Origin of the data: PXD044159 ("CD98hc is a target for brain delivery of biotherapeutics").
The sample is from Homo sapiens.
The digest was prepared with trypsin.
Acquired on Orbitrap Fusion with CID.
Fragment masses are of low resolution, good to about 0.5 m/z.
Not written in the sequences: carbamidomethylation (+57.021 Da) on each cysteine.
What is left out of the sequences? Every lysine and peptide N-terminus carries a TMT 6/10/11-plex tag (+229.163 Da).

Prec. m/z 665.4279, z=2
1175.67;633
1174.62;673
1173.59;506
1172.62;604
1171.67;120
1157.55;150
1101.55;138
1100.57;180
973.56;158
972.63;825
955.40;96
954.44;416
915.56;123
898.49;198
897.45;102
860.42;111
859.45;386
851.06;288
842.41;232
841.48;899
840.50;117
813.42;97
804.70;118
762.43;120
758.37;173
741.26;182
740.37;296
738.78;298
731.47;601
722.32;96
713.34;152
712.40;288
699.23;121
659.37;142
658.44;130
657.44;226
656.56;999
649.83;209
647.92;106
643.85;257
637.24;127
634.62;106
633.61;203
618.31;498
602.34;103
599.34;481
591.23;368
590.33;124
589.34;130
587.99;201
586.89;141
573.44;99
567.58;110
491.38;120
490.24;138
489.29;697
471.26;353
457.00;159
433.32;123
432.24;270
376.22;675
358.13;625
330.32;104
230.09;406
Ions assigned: 376.22 (y1 +K), 489.29 (y2 +L), 618.31 (y3 +E), 731.47 (y4 +L), 859.45 (y5 +Q), 972.63 (y6 +L), 358.13 (b1 +Q), 471.26 (b2 +L), 599.34 (b3 +Q), 712.40 (b4 +L), 841.48 (b5 +E), 954.44 (b6 +L), 813.42 (a5), 656.56 (precursor-H2O^2), 490.24 (y2 M+1), 713.34 (b4 M+1), 842.41 (b5 M+1), 860.42 (y5 M+1), 955.40 (b6 M+1), 973.56 (y6 M+1)
First choice: QLQLELK
Match probability: 60%
Other possibilities: QIQLELK (40%)
I/L variants: identical fragment masses.
Neutral mass: 1328.841 Da